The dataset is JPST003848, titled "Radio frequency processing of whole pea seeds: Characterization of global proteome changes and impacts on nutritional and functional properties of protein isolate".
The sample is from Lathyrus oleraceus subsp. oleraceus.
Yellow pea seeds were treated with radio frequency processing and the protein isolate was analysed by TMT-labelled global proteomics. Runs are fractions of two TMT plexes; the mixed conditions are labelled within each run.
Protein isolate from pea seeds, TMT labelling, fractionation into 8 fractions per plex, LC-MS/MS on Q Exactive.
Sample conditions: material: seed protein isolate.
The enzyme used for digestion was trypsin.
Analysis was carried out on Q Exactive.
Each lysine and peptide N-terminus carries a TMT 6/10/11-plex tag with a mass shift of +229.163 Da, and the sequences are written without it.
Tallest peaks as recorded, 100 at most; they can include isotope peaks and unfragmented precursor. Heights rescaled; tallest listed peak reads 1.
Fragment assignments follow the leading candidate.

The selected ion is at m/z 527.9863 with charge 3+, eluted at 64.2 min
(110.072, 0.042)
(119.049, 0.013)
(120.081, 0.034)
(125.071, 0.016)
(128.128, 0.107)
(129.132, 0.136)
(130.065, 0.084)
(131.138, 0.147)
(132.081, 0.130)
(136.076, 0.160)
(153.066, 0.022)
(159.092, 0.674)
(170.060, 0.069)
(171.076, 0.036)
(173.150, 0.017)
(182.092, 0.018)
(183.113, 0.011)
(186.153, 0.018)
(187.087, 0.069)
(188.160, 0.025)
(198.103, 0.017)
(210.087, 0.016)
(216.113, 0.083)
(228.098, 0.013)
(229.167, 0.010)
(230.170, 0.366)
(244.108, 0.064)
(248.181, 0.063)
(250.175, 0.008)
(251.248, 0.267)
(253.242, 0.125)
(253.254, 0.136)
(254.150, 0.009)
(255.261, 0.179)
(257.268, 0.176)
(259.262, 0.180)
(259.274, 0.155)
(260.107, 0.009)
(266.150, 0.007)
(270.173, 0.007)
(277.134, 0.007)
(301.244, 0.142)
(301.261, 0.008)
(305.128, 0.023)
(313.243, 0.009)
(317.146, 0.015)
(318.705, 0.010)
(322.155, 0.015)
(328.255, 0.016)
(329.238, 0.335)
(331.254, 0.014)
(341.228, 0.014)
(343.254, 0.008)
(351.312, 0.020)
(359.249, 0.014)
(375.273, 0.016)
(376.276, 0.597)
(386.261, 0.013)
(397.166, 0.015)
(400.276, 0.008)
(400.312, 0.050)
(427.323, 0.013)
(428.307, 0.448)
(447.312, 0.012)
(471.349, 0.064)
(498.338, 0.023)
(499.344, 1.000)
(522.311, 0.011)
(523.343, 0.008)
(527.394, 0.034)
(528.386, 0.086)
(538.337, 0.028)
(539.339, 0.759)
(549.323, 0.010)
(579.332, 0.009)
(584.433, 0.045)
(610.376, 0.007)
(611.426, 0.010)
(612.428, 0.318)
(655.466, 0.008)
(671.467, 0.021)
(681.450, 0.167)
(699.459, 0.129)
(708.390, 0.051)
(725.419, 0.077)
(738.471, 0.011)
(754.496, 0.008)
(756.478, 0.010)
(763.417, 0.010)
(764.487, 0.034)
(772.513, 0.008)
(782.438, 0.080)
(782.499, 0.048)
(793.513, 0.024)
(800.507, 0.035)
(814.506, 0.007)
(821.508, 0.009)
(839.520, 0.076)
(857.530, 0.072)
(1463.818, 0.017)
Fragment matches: 376.276 [y1], 539.339 [y2], 270.173 [y2^2+], 725.419 [y3], 782.438 [y4], 329.238 [b1], 428.307 [b2], 499.344 [b3], 612.428 [b4], 699.459 [b5], 800.507 [b6], 857.530 [b7], 359.249 [y1-NH3], 708.390 [y3-NH3], 681.450 [b5-H2O], 782.499 [b6-H2O], 839.520 [b7-H2O], 301.244 [a1], 400.312 [a2], 471.349 [a3], 584.433 [a4], 671.467 [a5], 772.513 [a6], 522.311 [prec-NH3^3+], 216.113 [internal GW-CO], 244.108 [internal GW], 136.076 [imm. Y], 159.092 [imm. W], 230.170 [cleaved tag], 128.128 [reporter], 129.132 [reporter], 131.138 [reporter]
Likeliest peptide: VVALSTGWYK, probability 99%
Modifications: only the fixed ones; Precursor mass error: +2.4 ppm; From protein: Kiwellin (KIW84_057746, A0A9D5ANB6); Protein positions: 140-149; Protein's organism: Pisum sativum; Neutral mass: 1580.937 Da; Residues the ladder does not order: none